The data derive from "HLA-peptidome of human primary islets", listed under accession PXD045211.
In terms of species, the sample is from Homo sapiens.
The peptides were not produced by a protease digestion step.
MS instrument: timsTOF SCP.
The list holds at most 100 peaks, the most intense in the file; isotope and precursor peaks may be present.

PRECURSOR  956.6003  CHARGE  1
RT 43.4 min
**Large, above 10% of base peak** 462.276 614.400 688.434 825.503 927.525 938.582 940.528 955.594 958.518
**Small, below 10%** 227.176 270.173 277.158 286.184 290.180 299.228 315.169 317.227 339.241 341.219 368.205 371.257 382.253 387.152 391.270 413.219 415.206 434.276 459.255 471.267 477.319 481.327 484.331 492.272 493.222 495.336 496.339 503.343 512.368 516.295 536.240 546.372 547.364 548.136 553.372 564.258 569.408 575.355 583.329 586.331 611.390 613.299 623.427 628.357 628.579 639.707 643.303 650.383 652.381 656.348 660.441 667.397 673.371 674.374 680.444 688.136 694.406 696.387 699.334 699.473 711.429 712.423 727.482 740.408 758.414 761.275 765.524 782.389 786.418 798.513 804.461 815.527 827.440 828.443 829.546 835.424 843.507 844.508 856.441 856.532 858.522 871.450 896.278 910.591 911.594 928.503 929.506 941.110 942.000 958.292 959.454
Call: LYGKIIHL, probability 99%
Chemical formula: C47H77N11O10 | Calculated monoisotopic mass: 955.5855 Da | Precursor error: +7.9 ppm | Matched intensity: 22% | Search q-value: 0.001 | Protein's organism: Homo sapiens | Measured neutral mass: 955.593 Da | Residues the ladder does not order: none
Peaks accounted for:
382.253 → y3
495.336 → y4
623.427 → y5
680.444 → y6
843.507 → y7
277.158 → b2
462.276 → b4
575.355 → b5
688.434 → b6
825.503 → b7
477.319 → y4-H2O
434.276 → a4
547.364 → a5
660.441 → a6
938.582 → parent-H2O